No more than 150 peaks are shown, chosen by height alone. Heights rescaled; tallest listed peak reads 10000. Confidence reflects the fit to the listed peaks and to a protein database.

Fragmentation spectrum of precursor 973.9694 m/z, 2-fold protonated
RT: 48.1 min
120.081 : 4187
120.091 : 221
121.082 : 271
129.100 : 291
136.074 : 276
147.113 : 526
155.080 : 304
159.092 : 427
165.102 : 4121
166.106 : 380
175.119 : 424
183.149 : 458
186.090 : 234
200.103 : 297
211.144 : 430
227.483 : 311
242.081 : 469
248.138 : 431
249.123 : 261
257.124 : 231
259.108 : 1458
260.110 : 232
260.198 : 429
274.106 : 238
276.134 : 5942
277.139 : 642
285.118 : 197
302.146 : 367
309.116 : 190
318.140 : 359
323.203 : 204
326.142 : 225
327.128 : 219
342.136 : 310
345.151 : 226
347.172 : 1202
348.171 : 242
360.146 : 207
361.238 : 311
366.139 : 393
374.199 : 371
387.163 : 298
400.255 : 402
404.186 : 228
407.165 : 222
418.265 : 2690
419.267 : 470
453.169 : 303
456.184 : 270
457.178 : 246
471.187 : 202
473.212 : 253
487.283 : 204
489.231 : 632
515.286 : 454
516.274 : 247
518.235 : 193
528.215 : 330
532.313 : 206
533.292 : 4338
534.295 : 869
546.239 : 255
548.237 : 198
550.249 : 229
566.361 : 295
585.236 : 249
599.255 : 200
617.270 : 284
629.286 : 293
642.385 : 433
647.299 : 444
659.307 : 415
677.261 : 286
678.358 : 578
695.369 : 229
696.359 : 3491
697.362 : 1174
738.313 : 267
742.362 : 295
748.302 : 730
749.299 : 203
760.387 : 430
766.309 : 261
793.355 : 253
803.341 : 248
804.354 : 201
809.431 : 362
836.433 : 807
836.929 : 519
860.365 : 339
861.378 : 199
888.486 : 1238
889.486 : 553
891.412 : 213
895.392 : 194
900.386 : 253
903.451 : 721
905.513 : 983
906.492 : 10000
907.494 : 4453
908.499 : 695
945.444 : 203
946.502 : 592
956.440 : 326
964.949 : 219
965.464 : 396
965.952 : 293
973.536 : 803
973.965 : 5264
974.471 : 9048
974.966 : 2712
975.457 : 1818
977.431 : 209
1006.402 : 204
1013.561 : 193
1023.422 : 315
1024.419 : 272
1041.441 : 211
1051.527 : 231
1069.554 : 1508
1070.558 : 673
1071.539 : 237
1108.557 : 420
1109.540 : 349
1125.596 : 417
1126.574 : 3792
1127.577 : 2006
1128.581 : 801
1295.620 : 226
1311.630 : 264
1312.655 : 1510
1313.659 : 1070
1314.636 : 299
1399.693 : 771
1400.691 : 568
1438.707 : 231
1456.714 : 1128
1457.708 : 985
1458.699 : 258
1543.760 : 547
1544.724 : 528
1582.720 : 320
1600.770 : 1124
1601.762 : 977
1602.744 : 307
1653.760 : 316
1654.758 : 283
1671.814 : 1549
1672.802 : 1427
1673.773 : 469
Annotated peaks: y1 = 147.11; y2 = 260.20; y3 = 361.24; y4 = 418.27; y5 = 533.29; y6 = 696.36; y7 = 809.43; y8 = 906.49; y9 = 1069.55; y10 = 1126.57; y11 = 1312.66; y12 = 1399.69; y13 = 1456.71; y14 = 1543.76; y15 = 1600.77; y16 = 1671.81; b2 = 276.13; b3 = 347.17; b4 = 404.19; b6 = 548.24; b10 = 1041.44; y4-H2O = 400.26; y5-H2O = 515.29; y5-NH3 = 516.27; y6-H2O = 678.36; y8-H2O = 888.49; y9-H2O = 1051.53; y10-H2O = 1108.56; y10-NH3 = 1109.54; y11-NH3 = 1295.62; y13-H2O = 1438.71; y16-H2O = 1653.76; y17-H2O²⁺ = 891.41; b2-NH3 = 259.11; b4-NH3 = 387.16; b5-H2O = 473.21; b7-H2O = 617.27; b8-H2O = 803.34; b9-H2O = 860.37; b10-H2O = 1023.42; a2 = 248.14; precursor-H2O²⁺ = 964.95; precursor-NH3²⁺ = 965.46; precursor²⁺ = 973.97; internal-PI-CO = 183.15; internal-QA = 200.10; internal-PI = 211.14; internal-QAG = 257.12; internal-PIYN[+0.9840] = 489.23; internal-PIYN[+0.9840]GT = 647.30; F immonium = 120.08; Y immonium = 136.07; W immonium = 159.09; F immonium M+1 = 121.08; b2-NH3 M+1 = 260.11; b2 M+1 = 277.14; y4 M+1 = 419.27; y5 M+1 = 534.30; y6 M+1 = 697.36; y8-H2O M+1 = 889.49; y8 M+1 = 907.49; y8 M+2 = 908.50; precursor²⁺ M+1 = 974.47; precursor²⁺ M+2 = 974.97; b10-H2O M+1 = 1024.42; y9 M+1 = 1070.56; y10 M+1 = 1127.58; y10 M+2 = 1128.58; y11 M+1 = 1313.66; y12 M+1 = 1400.69; y13 M+1 = 1457.71; y13 M+2 = 1458.70; y15 M+1 = 1601.76; y16-H2O M+1 = 1654.76
Best hit: FQAGSGSWGYPIYN[+0.9840]GTLK
Probability correct: 99%
Alternative assignments: nothing close
Error: +1.7 ppm | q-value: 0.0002 | Organism: Bos taurus | Order not fixed by the main ion series: F1-Q2

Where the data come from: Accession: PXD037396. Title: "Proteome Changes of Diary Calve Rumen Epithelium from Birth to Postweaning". The sample under study is from Bos taurus. Sample details: strain: Holstein; material: rumen epithelium. The proteins were cleaved with trypsin. The instrument was Q Exactive HF, and the fragmentation method was HCD.